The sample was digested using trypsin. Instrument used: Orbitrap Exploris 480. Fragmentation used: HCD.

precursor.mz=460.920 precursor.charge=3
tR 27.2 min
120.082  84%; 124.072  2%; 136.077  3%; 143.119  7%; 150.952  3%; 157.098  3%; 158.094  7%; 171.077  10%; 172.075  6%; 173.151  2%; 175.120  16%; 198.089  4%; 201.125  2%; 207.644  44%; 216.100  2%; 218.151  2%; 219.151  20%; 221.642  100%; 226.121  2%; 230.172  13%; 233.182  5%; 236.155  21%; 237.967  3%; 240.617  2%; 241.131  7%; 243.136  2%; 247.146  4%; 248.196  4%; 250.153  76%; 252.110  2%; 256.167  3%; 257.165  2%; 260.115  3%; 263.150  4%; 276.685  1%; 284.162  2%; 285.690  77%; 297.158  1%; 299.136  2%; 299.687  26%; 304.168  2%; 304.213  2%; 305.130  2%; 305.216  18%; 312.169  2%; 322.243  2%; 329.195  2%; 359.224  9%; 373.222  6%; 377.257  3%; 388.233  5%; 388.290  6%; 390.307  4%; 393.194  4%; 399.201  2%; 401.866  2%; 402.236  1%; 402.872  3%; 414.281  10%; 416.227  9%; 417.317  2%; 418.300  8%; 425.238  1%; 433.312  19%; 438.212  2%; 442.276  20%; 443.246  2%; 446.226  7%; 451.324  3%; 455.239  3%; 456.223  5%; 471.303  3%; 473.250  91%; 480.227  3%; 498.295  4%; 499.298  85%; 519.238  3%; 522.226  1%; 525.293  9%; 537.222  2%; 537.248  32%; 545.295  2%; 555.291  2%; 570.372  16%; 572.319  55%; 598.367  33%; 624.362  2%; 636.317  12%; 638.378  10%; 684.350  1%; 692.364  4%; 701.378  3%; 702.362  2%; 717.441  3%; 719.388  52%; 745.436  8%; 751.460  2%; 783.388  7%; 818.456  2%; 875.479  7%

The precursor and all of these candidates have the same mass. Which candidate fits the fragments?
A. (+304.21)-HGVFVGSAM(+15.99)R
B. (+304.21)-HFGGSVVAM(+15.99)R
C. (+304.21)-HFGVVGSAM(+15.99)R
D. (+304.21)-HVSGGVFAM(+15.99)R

Choice A ((+304.21)-HGVFVGSAM(+15.99)R). Ion types: b and y; matched: 15 for A, 4 for B, 10 for C and 4 for D.

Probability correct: 99%
Annotated peaks: 175.120 (y1); 393.194 (y3); 480.227 (y4); 240.617 (y4 2+); 537.248 (y5); 636.317 (y6); 783.388 (y7); 442.276 (b1); 221.642 (b1 2+); 499.298 (b2); 250.153 (b2 2+); 598.367 (b3); 299.687 (b3 2+); 745.436 (b4); 373.222 (b4 2+); 158.094 (y1-NH3); 305.130 (y2-NH3); 329.195 (y3-CH4SO); 416.227 (y4-CH4SO); 473.250 (y5-CH4SO); 519.238 (y5-H2O); 572.319 (y6-CH4SO); 719.388 (y7-CH4SO); 818.456 (y8-CH4SO); 875.479 (y9-CH4SO); 414.281 (a1); 471.303 (a2); 570.372 (a3); 717.441 (a4); 157.098 (internal-GV); 198.089 (internal-GSA-H2O); 216.100 (internal-GSA); 219.151 (internal-VF-CO); 247.146 (internal-VF); 304.168 (internal-GVF); 120.082 (immonium F); 305.216 (tag ion)